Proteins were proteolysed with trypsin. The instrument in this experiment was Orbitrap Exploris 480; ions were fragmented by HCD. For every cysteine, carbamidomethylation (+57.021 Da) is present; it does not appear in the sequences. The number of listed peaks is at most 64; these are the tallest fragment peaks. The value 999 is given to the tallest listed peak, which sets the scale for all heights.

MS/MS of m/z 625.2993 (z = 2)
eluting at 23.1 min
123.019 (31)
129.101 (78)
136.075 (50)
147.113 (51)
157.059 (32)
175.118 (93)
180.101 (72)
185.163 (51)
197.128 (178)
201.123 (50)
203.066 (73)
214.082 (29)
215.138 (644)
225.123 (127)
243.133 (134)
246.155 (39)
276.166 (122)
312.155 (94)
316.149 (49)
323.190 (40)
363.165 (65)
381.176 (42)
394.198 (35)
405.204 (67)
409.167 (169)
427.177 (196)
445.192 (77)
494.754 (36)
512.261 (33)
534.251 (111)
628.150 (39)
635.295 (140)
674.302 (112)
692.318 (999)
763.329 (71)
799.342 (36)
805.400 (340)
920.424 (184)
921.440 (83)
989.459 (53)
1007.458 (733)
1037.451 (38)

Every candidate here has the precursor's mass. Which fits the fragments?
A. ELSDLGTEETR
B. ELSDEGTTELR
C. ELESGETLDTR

Option A, ELSDLGTEETR. Match counts for b and y ions: 11 for A, 6 for B and 4 for C.

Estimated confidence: firm
Annotated peaks: y6 (692.318); y9 (1007.458); a2 (215.138); y7 (805.400); b4-H2O (427.177); y8 (920.424); y5 (635.295); b2 (243.133); b2-H2O (225.123); y2 (276.166); y6-H2O (674.302); y4 (534.251); b3-H2O (312.155); y1 (175.118); b4 (445.192); int SD (203.066); y3 (405.204); y9-H2O (989.459); int LS (201.123); int LSD (316.149); y7-H2O²⁺ (394.198)